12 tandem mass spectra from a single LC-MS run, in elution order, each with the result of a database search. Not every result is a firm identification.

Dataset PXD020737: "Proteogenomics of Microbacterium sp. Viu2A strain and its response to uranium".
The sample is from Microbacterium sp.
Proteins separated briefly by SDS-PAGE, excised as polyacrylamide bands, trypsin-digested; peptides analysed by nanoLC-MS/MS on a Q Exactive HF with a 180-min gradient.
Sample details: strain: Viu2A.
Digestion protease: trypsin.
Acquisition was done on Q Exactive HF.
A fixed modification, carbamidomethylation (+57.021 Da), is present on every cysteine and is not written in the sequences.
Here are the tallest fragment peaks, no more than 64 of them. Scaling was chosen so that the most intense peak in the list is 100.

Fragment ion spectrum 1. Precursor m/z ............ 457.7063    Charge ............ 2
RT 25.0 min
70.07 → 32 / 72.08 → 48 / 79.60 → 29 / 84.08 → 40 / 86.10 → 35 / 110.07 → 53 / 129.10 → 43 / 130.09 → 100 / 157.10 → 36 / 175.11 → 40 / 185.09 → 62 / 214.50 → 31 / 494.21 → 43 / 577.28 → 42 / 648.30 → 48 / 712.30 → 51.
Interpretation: TTAFGM[Oxidation]DR, strong, 90%
Matched peaks: 494.21 y4, 712.30 y6, 577.28 y5-64, 185.09 b2-18, 175.11 a2

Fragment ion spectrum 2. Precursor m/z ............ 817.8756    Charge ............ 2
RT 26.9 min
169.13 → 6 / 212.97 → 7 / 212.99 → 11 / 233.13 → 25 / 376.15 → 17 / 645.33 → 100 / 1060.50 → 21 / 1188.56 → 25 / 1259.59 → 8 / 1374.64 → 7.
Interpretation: M[Oxidation]IDAGATQADPGSTQR, strong, 90%
Matched peaks: 645.33 y6, 1060.50 y10, 1188.56 y12, 1259.59 y13, 376.15 b3, 233.13 a2

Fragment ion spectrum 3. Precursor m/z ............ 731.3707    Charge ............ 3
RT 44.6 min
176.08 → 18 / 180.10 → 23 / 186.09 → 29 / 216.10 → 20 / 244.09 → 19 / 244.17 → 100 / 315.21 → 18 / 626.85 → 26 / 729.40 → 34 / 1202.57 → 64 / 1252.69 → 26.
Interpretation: ANQDQNTPAPAEKELAQAAPK, weak, 60%; alternatively anything else, weak, 40%
Matched peaks: 244.17 y2, 315.21 y3, 1252.69 y12, 626.85 y12^2+, 186.09 b2, 216.10 int. NT, 244.09 int. QD

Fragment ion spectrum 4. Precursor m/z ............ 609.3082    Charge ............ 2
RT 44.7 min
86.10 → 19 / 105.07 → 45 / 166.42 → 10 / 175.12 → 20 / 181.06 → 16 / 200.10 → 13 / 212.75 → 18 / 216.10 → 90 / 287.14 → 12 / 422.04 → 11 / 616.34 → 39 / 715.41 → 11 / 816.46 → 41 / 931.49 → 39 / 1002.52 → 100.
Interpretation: SQADTVAQELR, very strong, 99%
Matched peaks: 175.12 y1, 616.34 y5, 715.41 y6, 816.46 y7, 931.49 y8, 1002.52 y9, 216.10 b2, 287.14 b3, 200.10 int. QA, 86.10 L/I immonium

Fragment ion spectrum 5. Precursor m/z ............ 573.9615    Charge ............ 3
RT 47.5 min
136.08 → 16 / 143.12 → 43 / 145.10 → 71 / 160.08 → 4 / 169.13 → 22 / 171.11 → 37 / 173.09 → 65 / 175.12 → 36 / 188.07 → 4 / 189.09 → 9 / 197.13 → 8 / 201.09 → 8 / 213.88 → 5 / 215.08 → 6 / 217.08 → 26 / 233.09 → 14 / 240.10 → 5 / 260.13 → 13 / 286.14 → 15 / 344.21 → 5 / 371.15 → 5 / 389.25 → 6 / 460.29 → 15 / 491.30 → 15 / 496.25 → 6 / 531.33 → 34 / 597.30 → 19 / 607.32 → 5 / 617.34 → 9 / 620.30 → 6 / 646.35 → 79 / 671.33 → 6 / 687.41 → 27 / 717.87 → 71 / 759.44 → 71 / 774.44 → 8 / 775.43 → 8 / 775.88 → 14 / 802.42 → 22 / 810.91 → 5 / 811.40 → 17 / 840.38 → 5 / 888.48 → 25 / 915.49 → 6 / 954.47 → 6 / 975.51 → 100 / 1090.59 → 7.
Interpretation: VADPVQRDEITSAYR, strong, 90%
Matched peaks: 175.12 y1, 496.25 y4, 597.30 y5, 717.87 y12^2+, 810.91 y14^2+, 171.11 b2, 286.14 b3, 143.12 a2, 136.08 Y immonium
Apparently also in the isolation window: TASELDAATLR [z=2] - 173.09 b2, 260.13 b3, 389.25 y3, 460.29 y4, 531.33 y5, 646.35 y6, 759.44 y7, 888.48 y8, 975.51 y9

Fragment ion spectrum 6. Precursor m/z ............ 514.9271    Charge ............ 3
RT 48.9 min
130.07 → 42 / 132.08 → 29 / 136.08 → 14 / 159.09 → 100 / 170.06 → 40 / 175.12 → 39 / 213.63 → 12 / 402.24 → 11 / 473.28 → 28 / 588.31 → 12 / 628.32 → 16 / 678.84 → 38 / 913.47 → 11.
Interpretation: WTGERPDLDAVQR, very strong, 99%
Matched peaks: 175.12 y1, 402.24 y3, 473.28 y4, 588.31 y5, 913.47 y8, 628.32 y11^2+, 678.84 y12^2+, 159.09 W immonium

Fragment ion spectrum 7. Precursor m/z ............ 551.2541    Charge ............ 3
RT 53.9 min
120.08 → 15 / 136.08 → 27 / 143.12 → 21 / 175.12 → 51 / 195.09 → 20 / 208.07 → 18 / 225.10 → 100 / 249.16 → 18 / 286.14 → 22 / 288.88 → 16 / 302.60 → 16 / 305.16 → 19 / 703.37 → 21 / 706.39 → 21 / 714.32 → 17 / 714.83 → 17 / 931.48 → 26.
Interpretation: SHGDRYDDAAEIFR, weak, 60%; alternatively anything else, weak, 40%
Matched peaks: 175.12 y1, 706.39 y6, 714.32 y12^2+, 225.10 b2, 305.16 y2-17, 195.09 int. HG, 120.08 F immonium, 136.08 Y immonium, 714.83 y12^2+ M+1

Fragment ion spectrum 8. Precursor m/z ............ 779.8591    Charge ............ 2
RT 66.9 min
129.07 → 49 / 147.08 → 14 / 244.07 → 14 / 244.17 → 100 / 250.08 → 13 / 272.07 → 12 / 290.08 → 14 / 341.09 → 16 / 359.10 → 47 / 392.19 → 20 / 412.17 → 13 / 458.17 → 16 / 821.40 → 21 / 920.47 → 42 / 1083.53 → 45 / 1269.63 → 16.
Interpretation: ECSVYVEYVADPK, strong, 90%
Matched peaks: 244.17 y2, 821.40 y7, 920.47 y8, 1083.53 y9, 1269.63 y11, 290.08 b2, 272.07 b2-18, 359.10 b3-18, 458.17 b4-18

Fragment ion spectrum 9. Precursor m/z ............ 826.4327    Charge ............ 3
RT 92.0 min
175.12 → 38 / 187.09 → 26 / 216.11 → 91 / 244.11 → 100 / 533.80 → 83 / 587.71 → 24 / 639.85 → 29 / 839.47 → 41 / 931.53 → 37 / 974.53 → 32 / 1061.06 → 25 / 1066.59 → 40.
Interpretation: GWNGDSAITVVVPDPERPELVAR, weak, 60%; alternatively anything else, weak, 40%
Matched peaks: 175.12 y1, 1066.59 y9, 533.80 y9^2+, 639.85 y11^2+, 974.53 y18^2+, 244.11 b2, 216.11 a2

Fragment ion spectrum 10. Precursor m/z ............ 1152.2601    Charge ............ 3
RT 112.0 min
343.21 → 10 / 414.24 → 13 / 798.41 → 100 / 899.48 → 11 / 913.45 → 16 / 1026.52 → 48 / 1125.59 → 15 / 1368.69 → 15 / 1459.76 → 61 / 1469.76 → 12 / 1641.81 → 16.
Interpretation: GRAPIGAFESLTSTAPGTVTATGWVLDPDTAAPAR, strong, 90%
Matched peaks: 343.21 y3, 414.24 y4, 798.41 y8, 913.45 y9, 1026.52 y10, 1125.59 y11, 1368.69 y13, 1469.76 y14, 1641.81 y16, 899.48 b9, 1459.76 b15

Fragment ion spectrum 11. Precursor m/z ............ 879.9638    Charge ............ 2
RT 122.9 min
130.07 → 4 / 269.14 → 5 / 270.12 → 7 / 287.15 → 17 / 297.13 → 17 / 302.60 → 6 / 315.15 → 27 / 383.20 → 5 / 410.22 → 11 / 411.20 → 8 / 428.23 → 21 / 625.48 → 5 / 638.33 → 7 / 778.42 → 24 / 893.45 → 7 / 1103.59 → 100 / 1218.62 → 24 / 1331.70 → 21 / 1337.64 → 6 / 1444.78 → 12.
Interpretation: QWIIDPIDGTANFLR, strong, 90%
Matched peaks: 778.42 y7, 893.45 y8, 1103.59 y10, 1218.62 y11, 1331.70 y12, 1444.78 y13, 315.15 b2, 428.23 b3, 297.13 b2-18, 410.22 b3-18, 411.20 b3-17, 638.33 b5-18, 287.15 a2

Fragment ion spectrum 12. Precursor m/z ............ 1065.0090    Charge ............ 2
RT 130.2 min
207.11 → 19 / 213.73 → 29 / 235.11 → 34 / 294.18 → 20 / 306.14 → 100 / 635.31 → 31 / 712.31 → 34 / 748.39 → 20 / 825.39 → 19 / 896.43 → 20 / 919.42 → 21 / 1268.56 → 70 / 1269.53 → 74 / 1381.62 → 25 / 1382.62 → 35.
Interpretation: YAALTDILGAEDALGDMDFK, strong, 90%
Matched peaks: 294.18 y2, 712.31 y6, 825.39 y7, 896.43 y8, 1268.56 y12, 1381.62 y13, 235.11 b2, 306.14 b3, 635.31 b6, 748.39 b7, 207.11 a2, 1382.62 y13 M+1